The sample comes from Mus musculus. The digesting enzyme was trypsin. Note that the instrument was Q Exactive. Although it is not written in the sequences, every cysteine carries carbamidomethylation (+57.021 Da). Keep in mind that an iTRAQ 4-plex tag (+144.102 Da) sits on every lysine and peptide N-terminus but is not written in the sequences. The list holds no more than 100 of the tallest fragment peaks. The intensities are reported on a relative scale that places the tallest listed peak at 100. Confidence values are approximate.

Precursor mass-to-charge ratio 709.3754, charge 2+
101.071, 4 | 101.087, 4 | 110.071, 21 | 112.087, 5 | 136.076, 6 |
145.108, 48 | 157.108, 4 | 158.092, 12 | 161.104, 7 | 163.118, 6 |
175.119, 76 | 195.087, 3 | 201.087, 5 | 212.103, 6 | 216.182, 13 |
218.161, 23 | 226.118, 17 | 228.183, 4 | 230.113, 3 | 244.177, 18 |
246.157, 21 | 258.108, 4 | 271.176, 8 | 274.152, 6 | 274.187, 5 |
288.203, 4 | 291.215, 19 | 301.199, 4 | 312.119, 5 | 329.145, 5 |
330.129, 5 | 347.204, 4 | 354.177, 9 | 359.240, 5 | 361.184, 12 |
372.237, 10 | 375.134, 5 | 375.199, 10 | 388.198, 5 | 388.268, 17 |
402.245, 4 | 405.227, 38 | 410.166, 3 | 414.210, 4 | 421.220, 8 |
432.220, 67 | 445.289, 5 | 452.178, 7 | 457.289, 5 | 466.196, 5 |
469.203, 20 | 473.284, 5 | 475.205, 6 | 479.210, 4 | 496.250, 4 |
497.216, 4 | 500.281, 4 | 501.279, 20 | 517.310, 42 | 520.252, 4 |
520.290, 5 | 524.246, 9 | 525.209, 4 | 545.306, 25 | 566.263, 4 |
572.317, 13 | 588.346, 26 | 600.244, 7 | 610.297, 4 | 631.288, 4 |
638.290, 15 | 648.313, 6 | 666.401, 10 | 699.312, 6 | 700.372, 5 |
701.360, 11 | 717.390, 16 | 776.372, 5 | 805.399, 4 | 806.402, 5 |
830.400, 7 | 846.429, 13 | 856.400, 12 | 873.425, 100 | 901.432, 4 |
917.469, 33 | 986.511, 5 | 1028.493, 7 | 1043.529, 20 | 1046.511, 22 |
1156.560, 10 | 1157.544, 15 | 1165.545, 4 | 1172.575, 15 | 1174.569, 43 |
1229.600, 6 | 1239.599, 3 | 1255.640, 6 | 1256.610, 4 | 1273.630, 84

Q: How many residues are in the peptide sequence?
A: Length: 12 residues.

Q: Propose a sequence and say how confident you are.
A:
* VQEAEEAGTALR, probability 0.99

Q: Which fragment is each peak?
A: 175.119 y1 | 145.108 intact tag | 1174.569 y11 | 517.310 y5 | 917.469 y9 | 588.346 y6 | 1046.511 y10 | 501.279 b3 | 244.177 b1 | 717.390 y7 | 1157.544 y11-17 | 216.182 a1 | 846.429 y8 | 572.317 b4 | 158.092 y1-17 | 701.360 b5 | 1156.560 y11-18 | 372.237 b2 | 271.176 y2-17 | 1028.493 y10-18 | 830.400 b6 | 212.103 int(AGT-18) | 312.119 int(EAE-18) | 700.372 prec-18(2+) | 330.129 int(EAE) | 112.087 imm R-17 | 473.284 a3 | 329.145 int(QEA) | 359.240 y3 | 500.281 y5-17 | 258.108 int(EAG) | 101.071 imm Q | 901.432 b7 | 288.203 y2 | 157.108 y1-18 | 230.113 int(AGT)

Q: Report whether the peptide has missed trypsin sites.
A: None present.